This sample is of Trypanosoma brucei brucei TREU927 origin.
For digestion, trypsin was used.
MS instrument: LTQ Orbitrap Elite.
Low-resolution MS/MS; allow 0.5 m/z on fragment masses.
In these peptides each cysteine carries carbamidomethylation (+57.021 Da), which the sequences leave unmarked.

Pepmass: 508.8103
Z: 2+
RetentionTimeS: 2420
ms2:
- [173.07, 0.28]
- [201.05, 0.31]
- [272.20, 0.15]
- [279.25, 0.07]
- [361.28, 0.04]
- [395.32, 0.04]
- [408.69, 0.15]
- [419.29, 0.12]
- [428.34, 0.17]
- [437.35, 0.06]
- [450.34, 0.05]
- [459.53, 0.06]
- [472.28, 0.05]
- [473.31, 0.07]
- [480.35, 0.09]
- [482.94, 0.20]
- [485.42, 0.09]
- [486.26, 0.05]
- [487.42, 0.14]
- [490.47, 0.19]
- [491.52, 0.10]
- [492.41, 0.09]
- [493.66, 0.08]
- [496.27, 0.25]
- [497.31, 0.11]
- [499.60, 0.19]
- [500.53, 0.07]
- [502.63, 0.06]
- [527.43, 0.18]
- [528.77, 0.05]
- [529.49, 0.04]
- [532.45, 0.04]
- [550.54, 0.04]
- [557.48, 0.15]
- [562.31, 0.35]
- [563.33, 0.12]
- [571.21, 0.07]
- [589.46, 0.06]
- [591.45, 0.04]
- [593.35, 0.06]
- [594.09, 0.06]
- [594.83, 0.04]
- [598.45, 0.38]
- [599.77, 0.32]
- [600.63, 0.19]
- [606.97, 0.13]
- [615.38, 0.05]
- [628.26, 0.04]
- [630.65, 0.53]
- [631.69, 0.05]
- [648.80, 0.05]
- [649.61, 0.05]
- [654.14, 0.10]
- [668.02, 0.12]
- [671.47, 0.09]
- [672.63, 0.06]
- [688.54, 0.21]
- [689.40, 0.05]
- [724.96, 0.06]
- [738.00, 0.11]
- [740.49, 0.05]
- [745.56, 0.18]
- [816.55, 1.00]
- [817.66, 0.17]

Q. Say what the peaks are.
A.
| m/z | ion |
|---|---|
| 201.05 | b2 |
| 272.20 | b3 |
| 419.29 | b4 |
| 428.34 | y4 |
| 472.28 | b5-18 |
| 490.47 | b5 |
| 527.43 | y5 |
| 589.46 | b6 |
| 598.45 | y6 |
| 745.56 | y7 |
| 816.55 | y8 |
| 817.66 | y8 M+1 |

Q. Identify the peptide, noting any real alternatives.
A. TVAFAVPALK
Conf.: near certain

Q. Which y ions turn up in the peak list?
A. y4, y5, y6, y7 and y8.

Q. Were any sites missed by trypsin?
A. No missed cleavages.

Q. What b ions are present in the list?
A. b2, b3, b4, b5 and b6.